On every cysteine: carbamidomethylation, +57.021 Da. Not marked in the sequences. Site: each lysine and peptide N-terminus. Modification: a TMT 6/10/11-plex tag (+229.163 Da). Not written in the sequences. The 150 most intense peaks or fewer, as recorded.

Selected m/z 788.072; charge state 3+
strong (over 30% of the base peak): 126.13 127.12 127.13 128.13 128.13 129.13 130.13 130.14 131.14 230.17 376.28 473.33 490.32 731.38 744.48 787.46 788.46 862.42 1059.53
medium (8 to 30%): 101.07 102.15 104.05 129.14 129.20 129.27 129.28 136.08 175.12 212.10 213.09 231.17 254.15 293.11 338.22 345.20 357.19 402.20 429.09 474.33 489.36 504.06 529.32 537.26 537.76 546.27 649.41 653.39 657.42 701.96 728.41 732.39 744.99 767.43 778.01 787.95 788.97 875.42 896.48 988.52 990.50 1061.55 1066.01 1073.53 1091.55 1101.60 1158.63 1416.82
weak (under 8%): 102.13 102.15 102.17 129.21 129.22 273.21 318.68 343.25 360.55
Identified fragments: 731.38 (b5), 230.17 (cleaved tag), 130.13 (reporter ion), 129.13 (reporter ion), 376.28 (y1), 131.14 (reporter ion), 126.13 (reporter ion), 128.13 (reporter ion), 127.12 (reporter ion), 128.13 (reporter ion), 130.14 (reporter ion), 862.42 (b6), 127.13 (reporter ion), 1059.53 (y6), 490.32 (y2), 1073.53 (b8-H2O), 136.08 (imm Y), 104.05 (imm M), 653.39 (y3), 767.43 (y4), 231.17 (cleaved tag isotope), 896.48 (y5), 529.32 (b3), 129.14 (reporter ion), 101.07 (imm Q), 273.21 (a1), 318.68 (y3-NH3^2+)
Candidate: ALDSDMQTLVYENYNK, probability 0.99
Calculated monoisotopic mass: 2361.1928 Da
Matched intensity: 55%
Bonds covered: 9 of 15
Measured neutral mass: 2361.194 Da
Order not fixed by the main ion series: A1-D3, S4-D5, Q7-V10

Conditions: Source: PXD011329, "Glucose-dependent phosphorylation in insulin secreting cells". In terms of species, the sample is from Rattus norvegicus. Conditions of this sample: strain: INS-1E; material: cell lysate; medium: Krebs-Ringer bicarbonate HEPES buffer; multiplexed conditions: high glucose 16.7 mM and low glucose 2.5 mM at 5, 30 and 60 min. Protease for the digest: trypsin. Source instrument: LTQ Orbitrap Elite.